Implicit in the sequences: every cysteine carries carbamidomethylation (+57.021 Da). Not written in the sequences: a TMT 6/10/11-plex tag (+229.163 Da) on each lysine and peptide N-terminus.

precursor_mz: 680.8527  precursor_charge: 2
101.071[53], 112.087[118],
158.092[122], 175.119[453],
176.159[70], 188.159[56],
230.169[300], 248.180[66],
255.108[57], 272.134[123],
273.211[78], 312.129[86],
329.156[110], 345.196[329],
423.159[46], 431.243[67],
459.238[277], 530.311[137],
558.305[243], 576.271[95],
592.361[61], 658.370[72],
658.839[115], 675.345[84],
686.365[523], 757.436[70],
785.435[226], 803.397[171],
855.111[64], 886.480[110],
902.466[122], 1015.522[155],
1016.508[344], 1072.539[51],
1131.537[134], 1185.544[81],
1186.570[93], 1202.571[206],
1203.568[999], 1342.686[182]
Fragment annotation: 175.119 y1 +R, 576.271 y5, 675.345 y6 +V, 803.397 y7 +Q, 902.466 y8 +V, 1016.508 y9 +N, 345.196 b1 +D, 459.238 b2 +N, 558.305 b3 +V, 686.365 b4 +Q, 785.435 b5 +V, 886.480 b6 +T, 1015.522 b7 +E, 1072.539 b8 +G, 158.092 y1-NH3, 272.134 y2-NH3, 329.156 y3-NH3, 431.243 a2, 530.311 a3, 658.370 a4, 757.436 a5, 101.071 imm Q, 112.087 imm R-NH3, 230.169 tag ion
Sequence: DNVQVTEGNR, probability 99%
Chemical formula: C52[13C]4H94N17[15N]O21
Precursor error: -2.7 ppm
Share of listed intensity explained: 65%
Bonds covered: 9 of 9
Measured neutral mass: 1359.691 Da
Order taken from the database: none

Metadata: Source species: Nematostella vectensis. Recorded for this sample: material: decellularized mesoglea (extracellular matrix). The digest was prepared with trypsin. Data were collected on Q Exactive.